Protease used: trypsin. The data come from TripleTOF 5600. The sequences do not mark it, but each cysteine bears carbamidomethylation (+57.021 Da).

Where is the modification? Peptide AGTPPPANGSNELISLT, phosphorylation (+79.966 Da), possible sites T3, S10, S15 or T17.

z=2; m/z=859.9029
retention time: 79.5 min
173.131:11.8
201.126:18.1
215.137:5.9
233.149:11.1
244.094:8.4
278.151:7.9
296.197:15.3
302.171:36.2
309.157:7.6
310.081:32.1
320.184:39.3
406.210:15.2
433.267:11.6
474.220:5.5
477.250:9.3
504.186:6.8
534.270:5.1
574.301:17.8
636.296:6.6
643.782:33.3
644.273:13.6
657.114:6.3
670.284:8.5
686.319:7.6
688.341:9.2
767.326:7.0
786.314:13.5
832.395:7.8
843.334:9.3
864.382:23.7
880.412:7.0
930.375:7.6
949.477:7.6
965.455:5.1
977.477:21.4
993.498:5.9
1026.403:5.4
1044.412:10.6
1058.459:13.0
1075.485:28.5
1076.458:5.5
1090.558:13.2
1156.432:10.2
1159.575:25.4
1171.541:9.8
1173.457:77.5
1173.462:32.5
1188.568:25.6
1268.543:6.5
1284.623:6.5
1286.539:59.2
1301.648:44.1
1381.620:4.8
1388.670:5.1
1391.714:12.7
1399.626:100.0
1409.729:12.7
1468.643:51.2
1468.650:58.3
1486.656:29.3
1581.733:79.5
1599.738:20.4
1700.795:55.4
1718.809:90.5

T3 bears the modification, and the peptide is AGT[+79.9663]PPPANGSNELISLT. Supporting ion data: b3+ at 310.081, b8+ at 786.314 and y14+ at 1409.729. Fit: T3, not S10. Judged by b12+ at 1173.457, b13+ at 1286.539 and b14+ at 1399.626, the fit is to T3 and not to S15. The observation of b12+ at 1173.457, b13+ at 1286.539 and b14+ at 1399.626 is consistent with T3 and inconsistent with T17.

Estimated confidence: very strong, 99%
Peak annotations:
mz,ion
201.126,internal IS
215.137,y2-H2O+
233.149,y2+
244.094,internal NE
302.171,y3-H2O+
309.157,b4-H3PO4+
310.081,b3+
320.184,y3+
406.210,b5-H3PO4+
433.267,y4+
504.186,b5+
534.270,internal PPPANG
574.301,b7-H3PO4+
688.341,b8-H3PO4+
786.314,b8+
832.395,b10-H3PO4+
843.334,b9+
930.375,b10+
1026.403,b11-H2O+
1044.412,b11+
1075.485,b12-H3PO4+
1156.432,b12-NH3+
1173.457,b12+
1188.568,b13-H3PO4+
1268.543,b13-H2O+
1286.539,b13+
1301.648,b14-H3PO4+
1381.620,b14-H2O+
1388.670,b15-H3PO4+
1391.714,y14-H2O+
1399.626,b14+
1409.729,y14+
1468.650,b15-H2O+
1486.656,b15+
1581.733,b16-H2O+
1599.738,b16+
1718.809,precursor+